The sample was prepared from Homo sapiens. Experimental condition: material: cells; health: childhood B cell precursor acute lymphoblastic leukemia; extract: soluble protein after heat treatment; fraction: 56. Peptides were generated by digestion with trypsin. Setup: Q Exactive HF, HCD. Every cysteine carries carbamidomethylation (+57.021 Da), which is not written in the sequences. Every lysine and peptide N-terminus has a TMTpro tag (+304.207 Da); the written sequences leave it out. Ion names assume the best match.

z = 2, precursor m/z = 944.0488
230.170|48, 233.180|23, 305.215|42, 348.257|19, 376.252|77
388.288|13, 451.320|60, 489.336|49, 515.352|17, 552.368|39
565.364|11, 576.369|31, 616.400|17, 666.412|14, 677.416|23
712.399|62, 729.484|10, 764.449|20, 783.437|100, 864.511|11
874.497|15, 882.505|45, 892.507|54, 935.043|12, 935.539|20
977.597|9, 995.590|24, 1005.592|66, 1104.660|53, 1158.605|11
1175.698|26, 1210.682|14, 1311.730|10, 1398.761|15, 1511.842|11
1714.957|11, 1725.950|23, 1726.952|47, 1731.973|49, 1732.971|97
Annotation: y4 at 783.437, b1 at 376.252, b7 at 1005.592, y3 at 712.399, y1 at 451.320, b6 at 892.507, b8 at 1104.660, b2 at 489.336, y5 at 882.505, intact tag at 305.215, y2 at 552.368, b3 at 576.369, b9 at 1175.698, y6 at 995.590, b4 at 677.416, b5 at 764.449, precursor-NH3++ at 935.539, a1 at 348.257, y10 at 1398.761, b6-H2O at 874.497, y8 at 1210.682, precursor-H2O++ at 935.043, a6 at 864.511, y11 at 1511.842, y9 at 1311.730, a7 at 977.597
Match: ALSTSQLVACTK - 99%
Elemental formula: C69[13C]14H145N17[15N]4O25S | Mass error: +2.0 ppm | Protein: Talin-1 (TLN1, Q9Y490) | Protein's organism: Homo sapiens | Specificity: one end was not made by the enzyme | Order not shown by the fragments: none